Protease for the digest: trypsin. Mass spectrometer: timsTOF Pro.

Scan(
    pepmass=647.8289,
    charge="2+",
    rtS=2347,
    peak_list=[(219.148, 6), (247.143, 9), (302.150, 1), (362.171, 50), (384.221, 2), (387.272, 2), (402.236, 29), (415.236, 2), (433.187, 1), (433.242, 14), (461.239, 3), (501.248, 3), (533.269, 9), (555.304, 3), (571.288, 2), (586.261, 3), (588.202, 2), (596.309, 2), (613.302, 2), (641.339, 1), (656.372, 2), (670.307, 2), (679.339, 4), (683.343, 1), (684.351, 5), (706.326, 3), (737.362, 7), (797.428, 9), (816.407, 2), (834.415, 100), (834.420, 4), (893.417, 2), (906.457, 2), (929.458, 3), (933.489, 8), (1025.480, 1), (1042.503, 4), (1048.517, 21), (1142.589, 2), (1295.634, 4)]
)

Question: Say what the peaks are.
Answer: 402.236 (y_4), 533.269 (y_5), 737.362 (y_7), 834.420 (y_8), 933.489 (y_9), 1048.517 (y_10), 247.143 (b_2), 362.171 (b_3), 461.239 (b_4), 893.417 (b_8), 384.221 (y_4-H2O), 816.407 (y_8-H2O), 219.148 (a_2), 433.242 (a_4), 302.150 (PGF internal), 433.187 (PGFM internal)

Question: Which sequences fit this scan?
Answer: FVDVPGFMPGTK, probability 0.99

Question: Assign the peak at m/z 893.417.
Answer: The identity of the m/z 893.417 peak is b_8: the first 8 residues (FVDVPGFM), charge 1+.

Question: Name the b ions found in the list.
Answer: b2, b3, b4 and b8.

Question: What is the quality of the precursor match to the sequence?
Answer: m/z calculated: 647.8286. Resulting error: +0.4 ppm.

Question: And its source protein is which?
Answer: Propionyl-CoA carboxylase beta chain (CCNA_02054, A0A0H3CB02), residues 358 to 369.